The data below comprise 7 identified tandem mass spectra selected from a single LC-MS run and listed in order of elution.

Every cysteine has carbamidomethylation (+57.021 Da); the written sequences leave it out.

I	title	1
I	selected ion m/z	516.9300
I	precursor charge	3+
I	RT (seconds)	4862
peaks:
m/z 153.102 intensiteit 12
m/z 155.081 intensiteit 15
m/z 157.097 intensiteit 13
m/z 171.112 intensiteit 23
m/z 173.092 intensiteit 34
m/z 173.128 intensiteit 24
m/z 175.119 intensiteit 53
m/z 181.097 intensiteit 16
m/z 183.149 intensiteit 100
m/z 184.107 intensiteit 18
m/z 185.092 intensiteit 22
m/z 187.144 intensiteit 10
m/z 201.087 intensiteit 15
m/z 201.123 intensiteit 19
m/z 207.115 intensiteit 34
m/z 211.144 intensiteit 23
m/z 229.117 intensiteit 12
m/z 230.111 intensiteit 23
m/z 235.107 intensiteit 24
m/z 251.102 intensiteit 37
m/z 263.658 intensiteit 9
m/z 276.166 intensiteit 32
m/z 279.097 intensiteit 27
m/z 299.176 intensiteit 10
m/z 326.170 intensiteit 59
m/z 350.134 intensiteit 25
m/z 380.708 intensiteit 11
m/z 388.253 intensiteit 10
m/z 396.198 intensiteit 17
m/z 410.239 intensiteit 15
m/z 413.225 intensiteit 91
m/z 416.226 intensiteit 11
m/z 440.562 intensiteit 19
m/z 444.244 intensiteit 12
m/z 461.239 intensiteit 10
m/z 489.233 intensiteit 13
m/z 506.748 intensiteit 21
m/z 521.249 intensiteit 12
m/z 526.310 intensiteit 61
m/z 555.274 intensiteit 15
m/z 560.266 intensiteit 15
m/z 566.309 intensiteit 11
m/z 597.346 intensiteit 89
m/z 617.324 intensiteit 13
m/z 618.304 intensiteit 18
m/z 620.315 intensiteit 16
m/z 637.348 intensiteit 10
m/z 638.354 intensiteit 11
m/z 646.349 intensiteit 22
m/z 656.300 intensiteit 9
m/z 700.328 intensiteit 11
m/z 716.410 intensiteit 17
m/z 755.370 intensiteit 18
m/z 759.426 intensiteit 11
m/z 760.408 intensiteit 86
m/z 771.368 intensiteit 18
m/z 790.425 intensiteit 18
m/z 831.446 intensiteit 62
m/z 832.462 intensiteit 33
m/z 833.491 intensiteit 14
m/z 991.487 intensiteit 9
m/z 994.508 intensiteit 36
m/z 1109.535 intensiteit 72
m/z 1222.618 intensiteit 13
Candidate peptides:
1. GATPIDYAYAIHTR - 0.99
Annotated peaks: 183.149 [internal-PI-CO]; 413.225 [y3]; 597.346 [y5]; 760.408 [y6]; 1109.535 [y9]; 831.446 [y7]; 526.310 [y4]; 326.170 [internal-PID]; 175.119 [y1]; 251.102 [internal-DY-CO]; 994.508 [y8]; 173.092 [internal-AT]; 207.115 [y3^2]; 276.166 [y2]; 279.097 [internal-DY]; 350.134 [internal-DYA]; 235.107 [internal-YA]; 211.144 [internal-PI]; 230.111 [b3]; 440.562 [y11^3]; 201.123 [internal-ID-CO]; 771.368 [b8-H2O]; 396.198 [y3-NH3]; 555.274 [b6]; 155.081 [internal-AT-H2O]; 489.233 [internal-PIDY]; 1222.618 [y10]; 229.117 [internal-ID]; 416.226 [y7^2]; 700.328 [b7-H2O]; 380.708 [y6^2]; 299.176 [y5^2]; 263.658 [y4^2]

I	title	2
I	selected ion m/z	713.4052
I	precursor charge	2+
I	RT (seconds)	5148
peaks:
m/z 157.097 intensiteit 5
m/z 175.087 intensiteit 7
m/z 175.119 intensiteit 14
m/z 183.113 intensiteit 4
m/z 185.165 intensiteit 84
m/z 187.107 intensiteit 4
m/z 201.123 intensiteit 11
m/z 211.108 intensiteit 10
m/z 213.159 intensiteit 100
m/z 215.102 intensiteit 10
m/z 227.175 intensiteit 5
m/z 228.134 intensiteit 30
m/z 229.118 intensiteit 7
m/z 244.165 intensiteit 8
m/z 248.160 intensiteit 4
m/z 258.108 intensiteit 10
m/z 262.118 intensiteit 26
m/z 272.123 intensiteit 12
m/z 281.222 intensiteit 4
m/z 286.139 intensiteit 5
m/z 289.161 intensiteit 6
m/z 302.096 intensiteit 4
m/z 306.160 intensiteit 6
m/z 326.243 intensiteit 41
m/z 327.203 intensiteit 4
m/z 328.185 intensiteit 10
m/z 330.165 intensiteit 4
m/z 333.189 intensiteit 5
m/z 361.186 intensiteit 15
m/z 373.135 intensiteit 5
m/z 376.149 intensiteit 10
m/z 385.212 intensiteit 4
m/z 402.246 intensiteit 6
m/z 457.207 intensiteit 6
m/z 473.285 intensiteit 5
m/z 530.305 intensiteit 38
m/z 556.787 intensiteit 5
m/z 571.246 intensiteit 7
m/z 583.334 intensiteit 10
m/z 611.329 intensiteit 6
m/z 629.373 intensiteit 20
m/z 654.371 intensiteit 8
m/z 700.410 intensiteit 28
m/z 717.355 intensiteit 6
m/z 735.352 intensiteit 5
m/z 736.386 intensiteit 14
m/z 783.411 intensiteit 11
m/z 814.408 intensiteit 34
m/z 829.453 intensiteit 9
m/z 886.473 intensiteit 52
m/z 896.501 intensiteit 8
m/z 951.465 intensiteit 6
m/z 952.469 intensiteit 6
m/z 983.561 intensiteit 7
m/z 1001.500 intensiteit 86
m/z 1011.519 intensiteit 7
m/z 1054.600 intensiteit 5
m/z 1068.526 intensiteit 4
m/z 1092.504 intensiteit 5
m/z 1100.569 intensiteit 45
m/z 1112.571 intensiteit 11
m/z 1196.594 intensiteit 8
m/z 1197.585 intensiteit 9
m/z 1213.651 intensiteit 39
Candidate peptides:
1. VILVDGEAVGAINR - 0.99
Annotated peaks: 213.159 [b2]; 1001.500 [y10]; 185.165 [a2]; 886.473 [y9]; 1100.569 [y11]; 326.243 [b3]; 1213.651 [y12]; 530.305 [y5]; 228.134 [internal-IN]; 700.410 [y7]; 629.373 [y6]; 175.119 [y1]; 272.123 [internal-VDG]; 215.102 [internal-VD]; 258.108 [internal-GEA]; 328.185 [internal-LVD]; 829.453 [y8]; 896.501 [b9]; 402.246 [y3]; 289.161 [y2]; 227.175 [internal-IL]; 157.097 [internal-VG]; 373.135 [internal-DGEA]; 473.285 [y4]; 187.107 [internal-VD-CO]; 302.096 [internal-DGE]

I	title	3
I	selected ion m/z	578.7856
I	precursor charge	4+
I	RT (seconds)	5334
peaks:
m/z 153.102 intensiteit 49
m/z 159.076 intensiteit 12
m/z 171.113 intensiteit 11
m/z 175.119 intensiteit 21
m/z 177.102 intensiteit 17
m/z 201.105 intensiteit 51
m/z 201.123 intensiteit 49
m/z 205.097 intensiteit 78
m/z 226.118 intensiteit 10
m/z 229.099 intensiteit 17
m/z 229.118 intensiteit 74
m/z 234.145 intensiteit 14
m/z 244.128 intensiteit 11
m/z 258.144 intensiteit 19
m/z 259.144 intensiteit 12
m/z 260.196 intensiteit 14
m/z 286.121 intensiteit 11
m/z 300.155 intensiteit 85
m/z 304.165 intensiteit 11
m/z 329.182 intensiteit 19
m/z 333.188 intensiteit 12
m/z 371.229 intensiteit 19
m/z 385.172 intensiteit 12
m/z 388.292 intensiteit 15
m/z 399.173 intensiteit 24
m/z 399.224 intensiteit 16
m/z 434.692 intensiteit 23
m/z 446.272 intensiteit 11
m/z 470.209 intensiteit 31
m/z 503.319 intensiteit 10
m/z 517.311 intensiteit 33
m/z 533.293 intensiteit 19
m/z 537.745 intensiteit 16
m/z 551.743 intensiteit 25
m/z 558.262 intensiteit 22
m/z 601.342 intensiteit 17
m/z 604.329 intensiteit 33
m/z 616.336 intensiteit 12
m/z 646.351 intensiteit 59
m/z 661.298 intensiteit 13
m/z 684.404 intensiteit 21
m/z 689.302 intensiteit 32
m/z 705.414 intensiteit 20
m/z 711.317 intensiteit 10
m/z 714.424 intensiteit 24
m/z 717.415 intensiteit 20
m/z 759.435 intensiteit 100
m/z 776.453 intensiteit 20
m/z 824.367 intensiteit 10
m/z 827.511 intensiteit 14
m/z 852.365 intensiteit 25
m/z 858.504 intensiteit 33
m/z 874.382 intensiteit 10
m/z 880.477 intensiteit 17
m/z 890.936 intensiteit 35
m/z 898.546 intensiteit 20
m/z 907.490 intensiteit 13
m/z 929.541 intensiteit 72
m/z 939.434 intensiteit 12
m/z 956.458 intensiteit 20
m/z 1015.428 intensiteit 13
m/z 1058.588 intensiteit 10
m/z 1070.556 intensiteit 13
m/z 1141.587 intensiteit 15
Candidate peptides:
1. FGVPMGYGGPHAAYMATTDKLK - 0.99
Annotated peaks: 205.097 [b2]; 890.936 [y17^2]; 705.414 [y6]; 956.458 [y18^2]; 776.453 [y7]; 177.102 [a2]; 388.292 [y3]; 1141.587 [y10]; 260.196 [y2]; 1070.556 [y9]; 907.490 [y8]; 286.121 [internal-PMG]; 304.165 [b3]; 503.319 [y4]

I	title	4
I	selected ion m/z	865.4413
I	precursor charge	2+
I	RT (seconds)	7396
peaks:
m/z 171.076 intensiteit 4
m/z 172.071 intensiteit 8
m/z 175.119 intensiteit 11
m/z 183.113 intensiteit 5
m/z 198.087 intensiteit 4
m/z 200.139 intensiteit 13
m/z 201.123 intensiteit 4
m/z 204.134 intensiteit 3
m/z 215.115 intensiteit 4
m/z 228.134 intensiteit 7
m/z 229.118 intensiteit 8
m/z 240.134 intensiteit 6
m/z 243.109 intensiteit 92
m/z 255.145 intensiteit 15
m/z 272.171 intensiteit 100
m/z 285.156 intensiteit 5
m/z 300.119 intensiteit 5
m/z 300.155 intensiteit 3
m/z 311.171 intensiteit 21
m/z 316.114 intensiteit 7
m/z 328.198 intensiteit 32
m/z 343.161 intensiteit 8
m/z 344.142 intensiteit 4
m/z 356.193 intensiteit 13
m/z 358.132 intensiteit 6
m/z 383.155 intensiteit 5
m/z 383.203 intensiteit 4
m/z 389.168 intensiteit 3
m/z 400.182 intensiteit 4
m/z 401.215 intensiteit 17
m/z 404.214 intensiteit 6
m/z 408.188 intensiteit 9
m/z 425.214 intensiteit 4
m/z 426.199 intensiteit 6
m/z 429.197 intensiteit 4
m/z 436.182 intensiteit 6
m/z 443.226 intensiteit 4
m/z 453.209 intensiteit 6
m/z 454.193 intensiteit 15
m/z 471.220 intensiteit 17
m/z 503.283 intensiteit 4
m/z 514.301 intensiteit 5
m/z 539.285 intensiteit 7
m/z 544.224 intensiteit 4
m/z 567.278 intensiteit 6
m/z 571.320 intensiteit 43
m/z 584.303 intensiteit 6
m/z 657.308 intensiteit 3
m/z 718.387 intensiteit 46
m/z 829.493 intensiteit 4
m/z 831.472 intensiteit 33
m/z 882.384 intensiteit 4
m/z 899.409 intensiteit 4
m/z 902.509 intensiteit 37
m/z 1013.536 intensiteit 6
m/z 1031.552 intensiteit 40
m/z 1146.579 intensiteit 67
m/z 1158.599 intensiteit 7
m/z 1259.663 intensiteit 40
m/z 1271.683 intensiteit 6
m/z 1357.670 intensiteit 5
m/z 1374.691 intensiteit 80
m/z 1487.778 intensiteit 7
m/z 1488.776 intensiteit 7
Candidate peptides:
1. AGNIDLDEALFGLEPR - 0.99
Annotated peaks: 272.171 [y2]; 243.109 [b3]; 1374.691 [y12]; 1146.579 [y10]; 718.387 [y6]; 571.320 [y5]; 1031.552 [y9]; 1259.663 [y11]; 902.509 [y8]; 831.472 [y7]; 328.198 [a4]; 471.220 [b5]; 401.215 [y3]; 255.145 [y2-NH3]; 454.193 [b5-NH3]; 200.139 [internal-NI-CO]; 356.193 [b4]; 175.119 [y1]; 172.071 [internal-GN]; 229.118 [internal-ID]; 343.161 [internal-NID]; 1488.776 [y13 iso1]; 1487.778 [y13]; 228.134 [internal-NI]; 316.114 [internal-DEA]; 1013.536 [y9-H2O]; 584.303 [b6]; 453.209 [b5-H2O]; 567.278 [b6-NH3]; 1357.670 [y12-NH3]; 285.156 [internal-GNI]; 514.301 [y4]; 201.123 [internal-ID-CO]; 400.182 [internal-GNID]; 899.409 [b9]; 429.197 [internal-LDEA]; 215.115 [a3]; 443.226 [a5]; 344.142 [internal-DLD]; 383.203 [y3-H2O]; 882.384 [b9-NH3]; 300.155 [internal-GLE]

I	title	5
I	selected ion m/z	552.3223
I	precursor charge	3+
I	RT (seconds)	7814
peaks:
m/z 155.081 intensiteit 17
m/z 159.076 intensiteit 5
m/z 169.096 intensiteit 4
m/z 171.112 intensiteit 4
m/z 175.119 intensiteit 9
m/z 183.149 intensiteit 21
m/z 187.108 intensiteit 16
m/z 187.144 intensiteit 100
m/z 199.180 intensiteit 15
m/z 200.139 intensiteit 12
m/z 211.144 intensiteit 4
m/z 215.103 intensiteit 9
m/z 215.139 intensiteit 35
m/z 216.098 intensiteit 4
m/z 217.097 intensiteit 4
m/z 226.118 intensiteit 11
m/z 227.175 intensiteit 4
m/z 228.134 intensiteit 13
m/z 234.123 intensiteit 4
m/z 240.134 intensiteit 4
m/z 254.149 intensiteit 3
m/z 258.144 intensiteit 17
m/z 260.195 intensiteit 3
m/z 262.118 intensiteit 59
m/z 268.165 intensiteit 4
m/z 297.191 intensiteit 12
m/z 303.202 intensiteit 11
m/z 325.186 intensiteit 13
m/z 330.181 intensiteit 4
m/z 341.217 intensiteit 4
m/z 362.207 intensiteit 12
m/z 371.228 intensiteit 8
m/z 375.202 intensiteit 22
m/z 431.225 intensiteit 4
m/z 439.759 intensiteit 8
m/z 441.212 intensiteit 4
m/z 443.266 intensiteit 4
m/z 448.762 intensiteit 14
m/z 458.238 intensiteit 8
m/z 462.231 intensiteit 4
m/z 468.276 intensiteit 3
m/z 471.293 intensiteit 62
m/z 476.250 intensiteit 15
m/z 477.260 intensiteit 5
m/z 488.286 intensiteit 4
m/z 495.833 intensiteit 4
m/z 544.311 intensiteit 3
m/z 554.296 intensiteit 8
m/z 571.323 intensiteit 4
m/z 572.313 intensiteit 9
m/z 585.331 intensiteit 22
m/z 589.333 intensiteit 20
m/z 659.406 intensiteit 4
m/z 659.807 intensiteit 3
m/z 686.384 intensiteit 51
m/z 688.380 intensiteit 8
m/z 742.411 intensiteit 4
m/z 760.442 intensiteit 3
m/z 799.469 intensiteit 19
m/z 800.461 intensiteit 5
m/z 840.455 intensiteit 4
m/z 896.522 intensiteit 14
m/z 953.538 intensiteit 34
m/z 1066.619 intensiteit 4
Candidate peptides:
1. TIFNILGPLTNPAGVK - 0.99
Annotated peaks: 187.144 [a2]; 471.293 [y5]; 262.118 [internal-FN]; 686.384 [y7]; 215.139 [b2]; 953.538 [y10]; 585.331 [y6]; 375.202 [internal-IFN]; 183.149 [internal-PL-CO]; 589.333 [b5]; 799.469 [y8]; 155.081 [internal-GP]; 199.180 [internal-IL-CO]; 476.250 [b4]; 896.522 [y9]; 448.762 [y9^2]; 325.186 [internal-PAGV]; 228.134 [internal-NI]; 362.207 [b3]; 200.139 [internal-NI-CO]; 226.118 [internal-PAG]; 303.202 [y3]; 572.313 [b5-NH3]; 458.238 [b4-H2O]; 439.759 [y9-H2O^2]; 227.175 [internal-IL]; 216.098 [internal-TN]; 1066.619 [y11]; 211.144 [internal-PL]; 341.217 [internal-NIL]; 571.323 [b5-H2O]; 268.165 [internal-LGP]; 171.112 [internal-LG]; 742.411 [b7-NH3]; 169.096 [internal-PA]; 488.286 [internal-IFNI]; 234.123 [internal-FN-CO]

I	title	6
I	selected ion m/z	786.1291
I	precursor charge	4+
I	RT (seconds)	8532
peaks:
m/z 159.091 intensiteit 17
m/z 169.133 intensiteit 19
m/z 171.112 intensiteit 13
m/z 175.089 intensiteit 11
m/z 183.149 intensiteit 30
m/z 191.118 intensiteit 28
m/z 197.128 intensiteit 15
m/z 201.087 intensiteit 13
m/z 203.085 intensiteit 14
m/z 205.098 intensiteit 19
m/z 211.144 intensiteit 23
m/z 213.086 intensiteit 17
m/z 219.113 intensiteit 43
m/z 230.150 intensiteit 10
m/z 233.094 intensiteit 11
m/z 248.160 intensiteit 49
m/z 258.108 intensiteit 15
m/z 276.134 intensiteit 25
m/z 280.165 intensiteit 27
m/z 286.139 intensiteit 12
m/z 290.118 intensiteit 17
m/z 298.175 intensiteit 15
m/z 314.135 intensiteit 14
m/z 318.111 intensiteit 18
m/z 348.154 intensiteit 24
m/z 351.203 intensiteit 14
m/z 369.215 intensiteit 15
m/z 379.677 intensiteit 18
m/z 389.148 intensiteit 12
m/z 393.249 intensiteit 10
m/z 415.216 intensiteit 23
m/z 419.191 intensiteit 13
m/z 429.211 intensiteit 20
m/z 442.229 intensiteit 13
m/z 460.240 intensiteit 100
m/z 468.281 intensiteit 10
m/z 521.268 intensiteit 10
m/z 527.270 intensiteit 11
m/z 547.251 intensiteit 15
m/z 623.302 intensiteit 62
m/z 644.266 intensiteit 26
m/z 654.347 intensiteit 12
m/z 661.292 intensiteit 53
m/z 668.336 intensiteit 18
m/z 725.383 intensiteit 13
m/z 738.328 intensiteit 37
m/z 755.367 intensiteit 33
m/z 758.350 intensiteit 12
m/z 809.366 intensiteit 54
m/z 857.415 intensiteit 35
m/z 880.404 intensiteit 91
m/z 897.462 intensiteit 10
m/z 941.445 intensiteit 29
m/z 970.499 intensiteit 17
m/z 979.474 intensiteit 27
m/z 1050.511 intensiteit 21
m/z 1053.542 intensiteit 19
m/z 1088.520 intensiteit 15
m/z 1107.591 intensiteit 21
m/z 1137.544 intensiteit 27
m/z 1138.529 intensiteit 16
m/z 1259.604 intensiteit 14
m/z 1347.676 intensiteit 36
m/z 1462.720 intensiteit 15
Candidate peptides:
1. FAEAGANPVITMGFAMADPLSAVAADYPDTK - 0.99
Annotated peaks: 460.240 [y4]; 880.404 [y8]; 623.302 [y5]; 809.366 [y7]; 661.292 [b7]; 248.160 [y2]; 219.113 [b2]; 738.328 [y6]; 1347.676 [y13]; 857.415 [b9]; 183.149 [internal-PL-CO]; 191.118 [a2]; 979.474 [y9]; 1137.544 [y11]; 280.165 [internal-PLS-H2O]; 644.266 [b7-NH3]; 276.134 [internal-GFA]; 348.154 [b3]; 211.144 [internal-PL]; 1050.511 [y10]; 1053.542 [b11-H2O]; 169.133 [internal-PV-CO]; 205.098 [internal-GF]; 318.111 [internal-MAD]; 970.499 [b10]; 290.118 [internal-TMG]; 213.086 [internal-DP]; 547.251 [b6]; 197.128 [internal-PV]; 258.108 [internal-EAG]; 298.175 [internal-PLS]; 369.215 [internal-PLSA]; 314.135 [internal-PDT]; 1259.604 [b13]; 203.085 [internal-AM]; 419.191 [b4]; 171.112 [internal-AV]; 201.087 [internal-AE]; 442.229 [y4-H2O]; 389.148 [internal-AMAD]; 758.350 [b8]; 175.089 [internal-AM-CO]; 233.094 [internal-TM]; 230.150 [y2-H2O]; 468.281 [internal-PLSAV]

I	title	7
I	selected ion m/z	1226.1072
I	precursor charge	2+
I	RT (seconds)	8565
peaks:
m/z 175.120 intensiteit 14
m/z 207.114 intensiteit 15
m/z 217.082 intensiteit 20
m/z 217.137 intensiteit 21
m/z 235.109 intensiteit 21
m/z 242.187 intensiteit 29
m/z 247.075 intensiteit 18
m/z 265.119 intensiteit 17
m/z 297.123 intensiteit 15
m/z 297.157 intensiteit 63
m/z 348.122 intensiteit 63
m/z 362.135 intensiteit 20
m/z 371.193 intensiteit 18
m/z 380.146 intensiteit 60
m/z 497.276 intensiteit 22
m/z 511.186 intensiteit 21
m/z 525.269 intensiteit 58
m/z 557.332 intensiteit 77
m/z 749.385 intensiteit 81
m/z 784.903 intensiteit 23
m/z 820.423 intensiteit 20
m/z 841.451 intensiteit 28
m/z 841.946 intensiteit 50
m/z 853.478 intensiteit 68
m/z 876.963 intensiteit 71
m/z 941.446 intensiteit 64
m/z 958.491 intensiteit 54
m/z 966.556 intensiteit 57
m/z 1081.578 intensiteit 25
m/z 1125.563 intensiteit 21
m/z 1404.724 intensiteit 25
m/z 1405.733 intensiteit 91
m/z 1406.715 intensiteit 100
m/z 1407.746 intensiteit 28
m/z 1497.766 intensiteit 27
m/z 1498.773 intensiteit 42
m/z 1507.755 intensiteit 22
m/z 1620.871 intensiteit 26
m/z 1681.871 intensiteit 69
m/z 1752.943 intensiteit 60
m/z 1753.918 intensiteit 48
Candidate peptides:
1. IKLSDPAQLDGLMDLAAYTDMIG - 0.90
Annotated peaks: 749.385 [b14^2]; 557.332 [b5]; 876.963 [b17^2]; 1681.871 [b16]; 853.478 [b8]; 348.122 [internal-TDM]; 297.157 [internal-PAQ]; 380.146 [internal-YTD]; 1752.943 [b17]; 525.269 [internal-PAQLD]; 966.556 [b9]; 958.491 [b18^2]; 841.946 [b16^2 iso1]; 1498.773 [b14 iso1]; 242.187 [b2]; 841.451 [b16^2]; 1497.766 [b14]; 1081.578 [b10]; 511.186 [internal-YTDM]; 362.135 [internal-YTD-H2O]; 371.193 [internal-DLAA]

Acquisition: Species listed for the study: Alteromonas macleodii and Ruegeria pomeroyi DSS-3. Cleavage enzyme: trypsin. Note that the instrument was Orbitrap Fusion.